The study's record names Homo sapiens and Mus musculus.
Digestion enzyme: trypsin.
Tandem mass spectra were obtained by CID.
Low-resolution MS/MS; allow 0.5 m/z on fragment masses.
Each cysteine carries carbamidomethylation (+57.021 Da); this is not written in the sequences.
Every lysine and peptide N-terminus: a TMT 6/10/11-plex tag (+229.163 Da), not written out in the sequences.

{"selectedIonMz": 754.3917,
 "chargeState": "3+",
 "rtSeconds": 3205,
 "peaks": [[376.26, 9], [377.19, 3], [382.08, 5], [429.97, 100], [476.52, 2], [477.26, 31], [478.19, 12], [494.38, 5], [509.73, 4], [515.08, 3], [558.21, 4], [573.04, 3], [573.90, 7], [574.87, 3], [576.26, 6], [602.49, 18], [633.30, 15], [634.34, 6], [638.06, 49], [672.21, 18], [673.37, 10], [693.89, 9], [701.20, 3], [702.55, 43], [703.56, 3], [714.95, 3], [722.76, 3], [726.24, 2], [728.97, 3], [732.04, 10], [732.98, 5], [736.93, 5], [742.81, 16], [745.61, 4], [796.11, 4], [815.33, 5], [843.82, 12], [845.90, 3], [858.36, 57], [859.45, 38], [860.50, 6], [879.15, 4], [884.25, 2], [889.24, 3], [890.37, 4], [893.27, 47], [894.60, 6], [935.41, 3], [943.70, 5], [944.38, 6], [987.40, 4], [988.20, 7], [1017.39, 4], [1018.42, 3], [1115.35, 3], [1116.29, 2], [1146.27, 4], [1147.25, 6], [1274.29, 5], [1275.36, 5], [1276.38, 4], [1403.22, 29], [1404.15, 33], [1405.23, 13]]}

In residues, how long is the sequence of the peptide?
Length: 18 residues.

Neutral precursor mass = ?
2260.153 Da, calculated as (m/z − 1.00728) × 3.

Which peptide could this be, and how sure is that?
QNTVGCGAEGAEPQGVTK
Confidence: confident

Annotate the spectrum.
376.26 [y1], 377.19 [y1 13C], 429.97 [y6++], 477.26 [y2], 478.19 [y2 13C], 573.90 [b9++], 576.26 [y3], 602.49 [b10++], 633.30 [y4], 634.34 [y4 13C], 638.06 [b11++], 672.21 [b4], 673.37 [b4 13C], 702.55 [b12++], 843.82 [b15++], 858.36 [y6], 859.45 [y6 13C], 889.24 [b6], 893.27 [b16++], 987.40 [y7], 1017.39 [b8], 1018.42 [b8 13C]

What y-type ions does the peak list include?
y1, y2, y3, y4, y6 and y7.